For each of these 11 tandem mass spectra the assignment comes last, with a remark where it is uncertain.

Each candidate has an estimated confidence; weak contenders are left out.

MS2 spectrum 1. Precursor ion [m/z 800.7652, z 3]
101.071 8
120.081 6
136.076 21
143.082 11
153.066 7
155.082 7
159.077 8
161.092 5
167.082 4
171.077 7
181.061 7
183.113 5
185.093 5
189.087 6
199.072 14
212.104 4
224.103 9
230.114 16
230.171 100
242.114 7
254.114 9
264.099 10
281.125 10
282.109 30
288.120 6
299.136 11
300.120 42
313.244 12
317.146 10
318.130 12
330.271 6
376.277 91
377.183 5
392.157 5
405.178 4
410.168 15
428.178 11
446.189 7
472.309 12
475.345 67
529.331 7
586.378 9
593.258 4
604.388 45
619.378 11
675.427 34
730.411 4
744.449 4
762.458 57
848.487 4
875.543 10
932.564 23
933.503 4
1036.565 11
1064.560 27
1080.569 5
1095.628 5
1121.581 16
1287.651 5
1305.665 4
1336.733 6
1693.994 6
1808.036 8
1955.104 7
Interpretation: [Acetyl]-SSTQFNK[TMT6plex]GPSYGLSAEVK[TMT6plex], very strong
PTMs: acetylation on the N-terminus, a TMT 6/10/11-plex tag on K7 and a TMT 6/10/11-plex tag on K18; Elemental formula: C101[13C]8H172N24[15N]2O34; Mass error: -0.0 ppm; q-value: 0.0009; Source protein: Calponin-2 (CNN2, Q99439); Protein positions: 2-19; Stretches of unproven order: S1-T3, P9-S10
Fragment matches:
intact tag: 230.171
y1: 376.277
y2: 475.345
y5: 762.458
y3: 604.388
b3-H2O: 300.120
y4: 675.427
b7: 1064.560
y7: 932.564
immonium Y: 136.076
b8: 1121.581
int TQ: 230.114
b2-H2O: 199.072
int NK[TMT6plex]: 472.309
b3: 318.130
b4-H2O: 428.178
int STQ-H2O: 299.136
int FNK[TMT6plex]: 619.378
a7: 1036.565
int STQ: 317.146
y6: 875.543
int GPS-H2O: 224.103
y3-H2O: 586.378
immonium Q: 101.071
int SA: 159.077
y13: 1808.036
y14: 1955.104
b4: 446.189
int GP: 155.082
int NK[TMT6plex]G: 529.331
int GPS: 242.114
y12: 1693.994
y11: 1336.733
a2: 189.087
int SAE: 288.120
immonium F: 120.081
int PS: 185.093
y8: 1095.628
int TQF: 377.183
b10-H2O: 1287.651
int TQ-H2O: 212.104
b5: 593.258
int PS-H2O: 167.082
y5-H2O: 744.449
int GPSY: 405.178
b10: 1305.665

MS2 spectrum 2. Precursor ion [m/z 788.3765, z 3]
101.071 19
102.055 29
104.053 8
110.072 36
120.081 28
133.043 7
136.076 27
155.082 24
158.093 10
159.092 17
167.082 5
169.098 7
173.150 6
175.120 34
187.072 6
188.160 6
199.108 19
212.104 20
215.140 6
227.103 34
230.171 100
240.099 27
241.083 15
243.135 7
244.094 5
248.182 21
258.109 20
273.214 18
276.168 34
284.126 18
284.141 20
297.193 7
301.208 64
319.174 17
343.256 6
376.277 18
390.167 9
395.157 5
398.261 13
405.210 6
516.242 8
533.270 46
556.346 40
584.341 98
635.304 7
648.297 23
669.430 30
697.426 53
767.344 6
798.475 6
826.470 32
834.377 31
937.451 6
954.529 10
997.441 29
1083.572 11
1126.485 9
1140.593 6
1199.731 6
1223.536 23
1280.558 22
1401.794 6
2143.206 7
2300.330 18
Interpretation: [TMT6plex]-APWIEQEGPEYWDQETR, very strong
PTMs: a TMT 6/10/11-plex tag on the N-terminus; Elemental formula: C104[13C]4H152N25[15N]O34; Mass error: +0.3 ppm; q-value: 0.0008; Source protein: HLA class I histocompatibility antigen, A alpha chain (HLA-A, P04439); Protein positions: 73-89; Stretches of unproven order: none
Fragment matches:
intact tag: 230.171
b3: 584.341
b1: 301.208
b4: 697.426
y4: 533.270
a3: 556.346
y1: 175.120
y2: 276.168
int PE: 227.103
b5: 826.470
y6: 834.377
a4: 669.430
y7: 997.441
immonium E: 102.055
int EQ-H2O: 240.099
immonium Y: 136.076
int GP: 155.082
y5: 648.297
y9: 1223.536
y10: 1280.558
int PW: 284.141
int EQ: 258.109
int PE-CO: 199.108
immonium Q: 101.071
a1: 273.214
int EGP: 284.126
immonium W: 159.092
b2: 398.261
b7: 1083.572
b6: 954.529
y1-NH3: 158.093
y8: 1126.485
int PEY: 390.167
y4-NH3: 516.242
int IE: 243.135
a5: 798.475
int EG: 187.072
int IE-CO: 215.140
b8: 1140.593
y3: 405.210
int DQ: 244.094

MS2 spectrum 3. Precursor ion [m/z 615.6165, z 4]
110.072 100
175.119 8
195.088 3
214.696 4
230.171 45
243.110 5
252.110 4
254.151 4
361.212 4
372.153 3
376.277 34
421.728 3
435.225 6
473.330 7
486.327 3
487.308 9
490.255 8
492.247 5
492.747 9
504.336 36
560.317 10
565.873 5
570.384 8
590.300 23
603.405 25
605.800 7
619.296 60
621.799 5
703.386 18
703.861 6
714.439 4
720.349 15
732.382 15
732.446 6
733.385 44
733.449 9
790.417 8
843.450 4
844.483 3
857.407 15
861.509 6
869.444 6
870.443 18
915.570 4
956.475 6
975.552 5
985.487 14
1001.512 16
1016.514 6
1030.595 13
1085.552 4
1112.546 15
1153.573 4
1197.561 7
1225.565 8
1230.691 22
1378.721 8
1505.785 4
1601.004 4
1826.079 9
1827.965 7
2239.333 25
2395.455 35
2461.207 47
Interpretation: [TMT6plex]-VNK[TMT6plex]DDIQK[TMT6plex]M[Oxidation]NPPK[TMT6plex], strong
PTMs: a TMT 6/10/11-plex tag on the N-terminus, a TMT 6/10/11-plex tag on K3, a TMT 6/10/11-plex tag on K8, oxidation on M9 and a TMT 6/10/11-plex tag on K13; Elemental formula: C97[13C]16H191N23[15N]4O30S; Mass error: -0.8 ppm; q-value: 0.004; Stretches of unproven order: V1-D4, I6-N10
Fragment matches:
intact tag: 230.171
y1: 376.277
b5: 1030.595
b10-CH4SO: 1826.079
y3: 570.384
y2: 473.330
b4: 915.570

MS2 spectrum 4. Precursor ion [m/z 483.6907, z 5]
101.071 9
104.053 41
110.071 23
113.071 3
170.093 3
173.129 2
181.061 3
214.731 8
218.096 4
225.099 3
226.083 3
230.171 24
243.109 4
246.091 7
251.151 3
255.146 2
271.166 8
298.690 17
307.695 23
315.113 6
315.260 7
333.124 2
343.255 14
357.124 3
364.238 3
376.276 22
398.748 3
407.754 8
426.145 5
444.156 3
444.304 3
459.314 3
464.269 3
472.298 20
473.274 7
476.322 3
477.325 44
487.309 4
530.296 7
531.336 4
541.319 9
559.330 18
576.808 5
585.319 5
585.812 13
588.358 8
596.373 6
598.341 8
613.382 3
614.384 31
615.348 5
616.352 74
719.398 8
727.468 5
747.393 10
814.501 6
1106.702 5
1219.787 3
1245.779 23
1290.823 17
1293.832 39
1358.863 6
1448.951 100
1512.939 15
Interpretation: [TMT6plex]-K[TMT6plex]GEK[TMT6plex]DIPGLTDTTVPR, weak; [TMT6plex]-LPM[Oxidation]SLLHDRIRPHNLK[TMT6plex], very weak
The fragments do not clearly separate these candidates.
Fragment matches, taking the likeliest candidate:
b5-H2O++: 614.384
intact tag: 230.171
b5: 1245.779
b8: 1512.939
b6: 1358.863
y11-NH3++: 576.808
y11++: 585.319
y2-NH3: 255.146

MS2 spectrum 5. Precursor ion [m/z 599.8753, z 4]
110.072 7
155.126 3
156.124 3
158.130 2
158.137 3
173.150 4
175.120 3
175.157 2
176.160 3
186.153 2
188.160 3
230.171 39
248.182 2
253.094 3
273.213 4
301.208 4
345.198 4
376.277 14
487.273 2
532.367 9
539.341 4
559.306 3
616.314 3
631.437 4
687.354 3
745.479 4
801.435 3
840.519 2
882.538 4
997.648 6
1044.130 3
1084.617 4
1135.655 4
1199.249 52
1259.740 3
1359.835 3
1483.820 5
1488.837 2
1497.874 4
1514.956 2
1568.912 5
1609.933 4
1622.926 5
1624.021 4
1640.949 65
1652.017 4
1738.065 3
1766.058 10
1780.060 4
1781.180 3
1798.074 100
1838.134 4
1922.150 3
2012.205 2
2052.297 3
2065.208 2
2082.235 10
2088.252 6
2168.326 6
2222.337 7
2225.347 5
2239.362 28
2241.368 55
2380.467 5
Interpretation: [TMT6plex]-DAAEAIK[TMT6plex]K[TMT6plex]HNVGVK[TMT6plex], strong
PTMs: a TMT 6/10/11-plex tag on the N-terminus, a TMT 6/10/11-plex tag on K7, a TMT 6/10/11-plex tag on K8 and a TMT 6/10/11-plex tag on K14; Elemental formula: C96[13C]16H190N24[15N]4O28; Mass error: -0.1 ppm; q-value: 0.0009; Source protein: Isocitrate dehydrogenase [NADP] cytoplasmic (IDH1, O75874); Protein positions: 59-72; Stretches of unproven order: I6-K8
Fragment matches:
intact tag: 230.171
y1: 376.277
b10: 1766.058
y3: 532.367
immonium H: 110.072
b1: 345.198
b9: 1652.017
y6: 882.538
y4: 631.437
y5: 745.479
a9: 1624.021
y13: 2052.297
b4: 616.314
b12: 1922.150
a10: 1738.065
b5: 687.354
y10: 1781.180
b8: 1514.956
b3: 487.273

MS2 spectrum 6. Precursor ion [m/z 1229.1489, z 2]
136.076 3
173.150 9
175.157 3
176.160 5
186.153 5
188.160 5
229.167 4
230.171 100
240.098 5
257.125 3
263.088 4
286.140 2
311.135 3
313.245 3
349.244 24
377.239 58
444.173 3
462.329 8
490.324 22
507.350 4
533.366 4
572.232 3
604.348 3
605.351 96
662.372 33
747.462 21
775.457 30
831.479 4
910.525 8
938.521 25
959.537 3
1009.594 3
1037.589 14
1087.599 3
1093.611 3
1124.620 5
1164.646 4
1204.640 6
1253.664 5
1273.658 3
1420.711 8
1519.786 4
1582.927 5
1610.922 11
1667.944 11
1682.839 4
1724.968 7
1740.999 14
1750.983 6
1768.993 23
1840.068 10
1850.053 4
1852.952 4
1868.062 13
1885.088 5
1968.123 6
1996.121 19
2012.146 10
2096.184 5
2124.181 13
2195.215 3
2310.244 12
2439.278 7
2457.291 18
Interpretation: [TMT6plex]-FLDGIYVSEK[TMT6plex]GTVQQADE, very strong
PTMs: a TMT 6/10/11-plex tag on the N-terminus and a TMT 6/10/11-plex tag on K10; Elemental formula: C104[13C]8H175N23[15N]2O36; Mass error: -0.3 ppm; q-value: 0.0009; Source protein: Large ribosomal subunit protein uL6 (RPL9, P32969); Protein positions: 175-192; Stretches of unproven order: none
Fragment matches:
intact tag: 230.171
b3: 605.351
b1: 377.239
b4: 662.372
b5: 775.457
b6: 938.521
a1: 349.244
b12: 1768.993
b2: 490.324
a5: 747.462
b14: 1996.121
precursor: 2457.291
b7: 1037.589
a12: 1740.999
b15: 2124.181
b13: 1868.062
b17: 2310.244
b10: 1610.922
b11: 1667.944
a13: 1840.068
y11: 1420.711
a2: 462.329
a6: 910.525
b12-H2O: 1750.983
a14: 1968.123
y9: 1204.640
b9: 1253.664
a15: 2096.184
a10: 1582.927
b8: 1124.620
y13: 1682.839
y15: 1852.952
b13-H2O: 1850.053
y12: 1519.786
y2: 263.088
b16: 2195.215
int QQ: 257.125
y4-H2O: 444.173
y5-H2O: 572.232
immonium Y: 136.076
a7: 1009.594
int LDG: 286.140

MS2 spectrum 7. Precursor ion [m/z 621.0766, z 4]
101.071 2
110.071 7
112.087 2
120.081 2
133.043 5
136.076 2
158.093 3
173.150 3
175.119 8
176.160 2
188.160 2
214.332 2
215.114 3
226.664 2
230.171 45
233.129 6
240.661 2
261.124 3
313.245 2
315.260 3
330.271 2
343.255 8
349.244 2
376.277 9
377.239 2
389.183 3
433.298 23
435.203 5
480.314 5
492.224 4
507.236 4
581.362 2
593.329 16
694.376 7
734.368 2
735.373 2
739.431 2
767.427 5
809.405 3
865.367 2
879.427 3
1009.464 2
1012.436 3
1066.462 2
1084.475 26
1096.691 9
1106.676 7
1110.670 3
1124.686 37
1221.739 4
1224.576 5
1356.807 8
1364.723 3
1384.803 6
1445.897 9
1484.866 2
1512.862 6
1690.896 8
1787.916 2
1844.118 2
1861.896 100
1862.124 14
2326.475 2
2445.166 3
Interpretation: [TMT6plex]-IHTGEK[TMT6plex]PYQC[Carbamidomethyl]DTC[Carbamidomethyl]GK[TMT6plex], strong; [TMT6plex]-IHTGEK[TMT6plex]PYQC[Carbamidomethyl]SEC[Carbamidomethyl]GK[TMT6plex], very weak
The fragments do not clearly separate these candidates.
PTMs: a TMT 6/10/11-plex tag on the N-terminus, a TMT 6/10/11-plex tag on K6, carbamidomethylation on C10, carbamidomethylation on C13 and a TMT 6/10/11-plex tag on K15; Elemental formula: C98[13C]12H176N25[15N]3O32S2; Mass error: +0.5 ppm; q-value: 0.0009; Source protein: Zinc finger protein with KRAB and SCAN domains 4 (ZKSCAN4, Q969J2); Protein positions: 508-522; Stretches of unproven order: G4-E5
Fragment matches, taking the likeliest candidate:
intact tag: 230.171
b6: 1124.686
y2: 433.298
y3: 593.329
a6: 1096.691
y1: 376.277
a8: 1356.807
b1: 343.255
immonium H: 110.071
b6-H2O: 1106.676
y4: 694.376
b8: 1384.803
b9: 1512.862
b2: 480.314
b5: 767.427
immonium C(cam): 133.043
b7: 1221.739
a1: 315.260
int PYQ: 389.183
y5: 809.405
a5: 739.431
b11: 1787.916
immonium Q: 101.071
b3: 581.362
a9: 1484.866
immonium Y: 136.076
b2++: 240.661

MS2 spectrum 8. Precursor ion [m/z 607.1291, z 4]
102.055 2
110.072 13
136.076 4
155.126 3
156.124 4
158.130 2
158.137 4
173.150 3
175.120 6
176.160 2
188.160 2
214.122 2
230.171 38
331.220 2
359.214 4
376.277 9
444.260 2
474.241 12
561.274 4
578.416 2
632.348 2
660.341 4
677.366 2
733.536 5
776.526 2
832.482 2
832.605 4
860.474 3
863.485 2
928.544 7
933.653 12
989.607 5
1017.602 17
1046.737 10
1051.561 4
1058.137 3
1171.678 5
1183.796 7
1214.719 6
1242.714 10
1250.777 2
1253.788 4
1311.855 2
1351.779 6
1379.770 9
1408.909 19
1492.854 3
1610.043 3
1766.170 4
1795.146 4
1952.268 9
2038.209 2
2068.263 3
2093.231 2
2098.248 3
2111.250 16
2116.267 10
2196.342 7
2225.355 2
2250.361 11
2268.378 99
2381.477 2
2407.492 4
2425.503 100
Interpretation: [TMT6plex]-EDSVK[TMT6plex]PGAHLTVK[TMT6plex]K[TMT6plex], very strong
PTMs: a TMT 6/10/11-plex tag on the N-terminus, a TMT 6/10/11-plex tag on K5, a TMT 6/10/11-plex tag on K13 and a TMT 6/10/11-plex tag on K14; Elemental formula: C98[13C]16H193N23[15N]4O29; Mass error: -0.1 ppm; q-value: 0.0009; Source protein: Heterogeneous nuclear ribonucleoprotein A3 (HNRNPA3, P51991); Protein positions: 114-127; Stretches of unproven order: none
Fragment matches:
precursor: 2425.503
intact tag: 230.171
y9: 1408.909
b5: 1017.602
immonium H: 110.072
y4: 933.653
b2: 474.241
y5: 1046.737
b8: 1242.714
b9: 1379.770
y1: 376.277
y12: 1952.268
y6: 1183.796
a9: 1351.779
a8: 1214.719
a5: 989.607
b7: 1171.678
y2: 733.536
y3: 832.605
b1: 359.214
y10: 1766.170
b3: 561.274
b4: 660.341
b10: 1492.854
y8: 1311.855
a1: 331.220
a4: 632.348
immonium E: 102.055

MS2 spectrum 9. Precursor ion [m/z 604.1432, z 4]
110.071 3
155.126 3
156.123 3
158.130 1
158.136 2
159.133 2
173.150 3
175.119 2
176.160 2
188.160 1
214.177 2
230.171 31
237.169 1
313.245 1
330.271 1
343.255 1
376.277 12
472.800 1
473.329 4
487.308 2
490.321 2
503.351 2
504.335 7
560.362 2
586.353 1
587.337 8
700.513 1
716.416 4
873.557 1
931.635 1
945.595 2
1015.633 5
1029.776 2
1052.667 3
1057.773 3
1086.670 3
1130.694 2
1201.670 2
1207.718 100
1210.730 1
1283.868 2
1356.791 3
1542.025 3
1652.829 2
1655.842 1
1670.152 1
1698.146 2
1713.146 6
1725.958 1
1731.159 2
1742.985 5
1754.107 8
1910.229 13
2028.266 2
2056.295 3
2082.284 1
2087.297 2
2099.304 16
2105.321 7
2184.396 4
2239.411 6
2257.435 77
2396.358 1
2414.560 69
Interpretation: [TMT6plex]-IK[TMT6plex]K[TMT6plex]PEGK[TMT6plex]PDQK[TMT6plex], strong
PTMs: a TMT 6/10/11-plex tag on the N-terminus, a TMT 6/10/11-plex tag on K2, a TMT 6/10/11-plex tag on K3, a TMT 6/10/11-plex tag on K7 and a TMT 6/10/11-plex tag on K11; Elemental formula: C96[13C]20H198N21[15N]5O27; Mass error: -0.2 ppm; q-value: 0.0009; Source protein: Matrin-3 (MATR3, P43243); Protein positions: 477-487; Stretches of unproven order: P4-E5, G6-K7, P8-D9
Fragment matches:
intact tag: 230.171
b9: 1910.229
y1: 376.277
y2: 504.335
y4: 716.416
y8: 1356.791
b3: 1057.773
a3: 1029.776
y6: 1130.694
b5: 1283.868
y2-NH3: 487.308
b7: 1698.146
b1: 343.255
b2: 700.513
a7: 1670.152

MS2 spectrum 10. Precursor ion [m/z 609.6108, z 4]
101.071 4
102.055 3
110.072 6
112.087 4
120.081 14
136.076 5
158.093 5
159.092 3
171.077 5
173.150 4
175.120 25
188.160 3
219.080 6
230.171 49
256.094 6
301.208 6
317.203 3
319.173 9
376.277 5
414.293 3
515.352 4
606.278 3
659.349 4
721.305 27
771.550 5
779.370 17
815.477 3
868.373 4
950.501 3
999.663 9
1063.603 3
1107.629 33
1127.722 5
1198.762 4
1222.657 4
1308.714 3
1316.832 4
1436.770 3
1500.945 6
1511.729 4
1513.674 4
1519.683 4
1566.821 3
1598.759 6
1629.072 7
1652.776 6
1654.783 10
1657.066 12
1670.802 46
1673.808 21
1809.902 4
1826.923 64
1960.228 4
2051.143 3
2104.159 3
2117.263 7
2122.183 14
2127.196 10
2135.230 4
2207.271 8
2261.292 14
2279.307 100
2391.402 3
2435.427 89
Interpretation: [TMT6plex]-AIK[TMT6plex]VEQATK[TMT6plex]PSFESGR, very strong
PTMs: a TMT 6/10/11-plex tag on the N-terminus, a TMT 6/10/11-plex tag on K3 and a TMT 6/10/11-plex tag on K9; Elemental formula: C100[13C]12H186N25[15N]3O31; Mass error: -0.5 ppm; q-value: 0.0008; Source protein: RNA-binding motif protein, X chromosome (RBMX, P38159); Protein positions: 78-93; Stretches of unproven order: V4-E5, T8-K9, P10-E13, S14-G15
Fragment matches:
precursor: 2435.427
intact tag: 230.171
y1: 175.120
y7: 779.370
immonium F: 120.081
b9: 1657.066
b5: 999.663
y3: 319.173
a9: 1629.072
b13: 2117.263
b1: 301.208
y1-NH3: 158.093
b3: 771.550
b6: 1127.722
immonium R-NH3: 112.087
y15: 2135.230
immonium Q: 101.071
b7: 1198.762
y11: 1436.770
immonium E: 102.055
y10: 1308.714
b2: 414.293

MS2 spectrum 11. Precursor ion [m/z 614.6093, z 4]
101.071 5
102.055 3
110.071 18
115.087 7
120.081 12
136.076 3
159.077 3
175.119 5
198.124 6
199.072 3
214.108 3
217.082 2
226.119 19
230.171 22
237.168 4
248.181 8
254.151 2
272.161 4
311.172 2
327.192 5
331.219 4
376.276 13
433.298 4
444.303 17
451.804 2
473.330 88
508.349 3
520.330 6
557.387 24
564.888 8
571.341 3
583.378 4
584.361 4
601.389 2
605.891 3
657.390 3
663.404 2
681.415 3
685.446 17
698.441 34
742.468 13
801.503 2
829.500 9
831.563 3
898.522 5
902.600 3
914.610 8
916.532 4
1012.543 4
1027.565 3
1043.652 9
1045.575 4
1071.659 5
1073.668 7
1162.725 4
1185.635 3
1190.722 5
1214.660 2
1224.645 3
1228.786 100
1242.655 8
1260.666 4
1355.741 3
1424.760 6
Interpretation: [TMT6plex]-TILQGSSEGTGLSALLPQPK[TMT6plex], very strong
PTMs: a TMT 6/10/11-plex tag on the N-terminus and a TMT 6/10/11-plex tag on K20; Elemental formula: C103[13C]8H189N25[15N]2O34; Mass error: -0.7 ppm; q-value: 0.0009; Source protein: Proline-rich protein PRCC (PRCC, Q92733); Protein positions: 169-188; Stretches of unproven order: G9-G11, L12-L16
Fragment matches:
y2: 473.330
y4: 698.441
b3: 557.387
intact tag: 230.171
int PQ: 226.119
b2: 444.303
b4: 685.446
y1: 376.276
b5: 742.468
b6: 829.500
b11-H2O: 1242.655
int PQ-CO: 198.124
b7-H2O: 898.522
immonium Q: 101.071
y3-NH3: 584.361
b8: 1045.575
y3-H2O: 583.378
int TGL: 272.161
b7: 916.532
b1: 331.219
y2++: 237.168
b11: 1260.666
immonium E: 102.055
int GT: 159.077
b8-H2O: 1027.565
b10-H2O: 1185.635
y4-NH3: 681.415
int SE-H2O: 199.072
b12-H2O: 1355.741
a6: 801.503
int SE: 217.082
int TGL-H2O: 254.151
y3: 601.389

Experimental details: The sample material stems from Homo sapiens. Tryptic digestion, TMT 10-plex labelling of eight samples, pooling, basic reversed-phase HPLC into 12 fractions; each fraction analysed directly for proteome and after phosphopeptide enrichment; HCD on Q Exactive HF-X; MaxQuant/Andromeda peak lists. Enzyme used for proteolysis: trypsin. Measurements were performed with Q Exactive HF-X as the instrument. Charge deconvolution was applied to those fragments whose charge was readable.